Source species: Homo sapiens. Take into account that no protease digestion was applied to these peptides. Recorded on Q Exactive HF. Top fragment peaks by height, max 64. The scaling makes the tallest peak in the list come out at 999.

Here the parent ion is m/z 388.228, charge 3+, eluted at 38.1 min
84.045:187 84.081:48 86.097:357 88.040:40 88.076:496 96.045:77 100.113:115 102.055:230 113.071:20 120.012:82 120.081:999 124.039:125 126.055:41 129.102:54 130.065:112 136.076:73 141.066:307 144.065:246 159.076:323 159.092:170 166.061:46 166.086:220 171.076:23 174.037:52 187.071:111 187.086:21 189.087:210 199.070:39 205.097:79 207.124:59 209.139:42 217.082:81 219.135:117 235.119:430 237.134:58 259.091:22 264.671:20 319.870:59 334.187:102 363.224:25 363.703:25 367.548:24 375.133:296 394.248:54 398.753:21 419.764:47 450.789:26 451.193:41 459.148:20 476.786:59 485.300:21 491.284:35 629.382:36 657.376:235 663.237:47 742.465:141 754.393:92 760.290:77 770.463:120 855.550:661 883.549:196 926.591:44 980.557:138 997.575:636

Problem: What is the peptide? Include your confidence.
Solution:
* RSRKELLNF (probable)

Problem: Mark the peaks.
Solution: 84.05 = imm. E-18 | 84.08 = imm. K-17 | 86.10 = imm. L/I | 102.06 = imm. E | 120.08 = imm. F | 166.09 = y1 | 264.67 = b4(2+) | 629.38 = a5 | 657.38 = b5 | 742.47 = a6 | 770.46 = b6 | 855.55 = a7 | 883.55 = b7 | 980.56 = b8-17 | 997.58 = b8

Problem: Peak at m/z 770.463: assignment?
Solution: m/z: 770.463 | Ion: b6 | Description: the first 6 residues (RSRKEL), charge 1+

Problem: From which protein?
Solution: Ribosomal RNA-processing protein 7 homolog A (RRP7A, Q9Y3A4), residues 233 to 241.

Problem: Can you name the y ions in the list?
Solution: y1.

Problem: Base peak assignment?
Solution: m/z 120.081 is due to imm. F, that is, the immonium ion of phenylalanine.